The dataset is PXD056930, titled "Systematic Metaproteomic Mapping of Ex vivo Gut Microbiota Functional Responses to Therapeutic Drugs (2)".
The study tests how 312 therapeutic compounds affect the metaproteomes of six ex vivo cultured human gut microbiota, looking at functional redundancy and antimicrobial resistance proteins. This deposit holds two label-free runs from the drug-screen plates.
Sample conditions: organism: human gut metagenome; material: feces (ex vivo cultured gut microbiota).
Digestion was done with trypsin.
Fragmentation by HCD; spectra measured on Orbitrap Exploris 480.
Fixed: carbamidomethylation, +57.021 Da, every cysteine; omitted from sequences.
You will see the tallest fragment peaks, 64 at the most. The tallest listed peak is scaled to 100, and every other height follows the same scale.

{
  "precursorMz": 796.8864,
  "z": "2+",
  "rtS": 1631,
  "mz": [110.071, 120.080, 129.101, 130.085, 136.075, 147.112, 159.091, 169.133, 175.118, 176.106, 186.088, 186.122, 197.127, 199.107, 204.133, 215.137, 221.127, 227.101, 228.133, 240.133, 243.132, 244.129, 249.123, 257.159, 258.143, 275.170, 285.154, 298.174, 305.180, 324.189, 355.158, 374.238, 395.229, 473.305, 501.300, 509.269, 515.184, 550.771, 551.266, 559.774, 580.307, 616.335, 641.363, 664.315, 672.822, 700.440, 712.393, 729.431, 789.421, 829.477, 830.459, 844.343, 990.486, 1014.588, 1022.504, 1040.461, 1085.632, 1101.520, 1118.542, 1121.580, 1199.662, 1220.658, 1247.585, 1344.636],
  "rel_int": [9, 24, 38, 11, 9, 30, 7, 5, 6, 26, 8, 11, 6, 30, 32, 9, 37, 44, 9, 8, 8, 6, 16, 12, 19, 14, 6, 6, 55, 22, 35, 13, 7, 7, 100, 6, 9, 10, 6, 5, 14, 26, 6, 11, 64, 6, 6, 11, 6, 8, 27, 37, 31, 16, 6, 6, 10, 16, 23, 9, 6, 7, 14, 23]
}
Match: FTPEQCTIDPVTGK - 99%
Mass error: +1.9 ppm
Bond coverage: 9 of 13
Observed mass: 1591.758 Da
Order taken from the database: F1-T2, T7-D9, P10-V11
Peak annotations:
y5: 501.300
y12²⁺: 672.822
y3: 305.180
internal-PE: 227.101
y1-H2O: 129.101
a2: 221.127
internal-PEQ: 355.158
y2: 204.133
y9: 990.486
y1: 147.112
internal-TP: 199.107
y8: 830.459
Imm-F: 120.080
y10: 1118.542
y12: 1344.636
internal-VTG: 258.143
y10-NH3: 1101.520
b2: 249.123
y11: 1247.585
y1-NH3: 130.085
y12-NH3²⁺: 664.315
y2-H2O: 186.122
y10-H2O²⁺: 550.771
internal-TI: 215.137
internal-VTG-H2O: 240.133
internal-PVT: 298.174
y10-NH3²⁺: 551.266
internal-PV: 197.127
y10²⁺: 559.774
internal-PV-CO: 169.133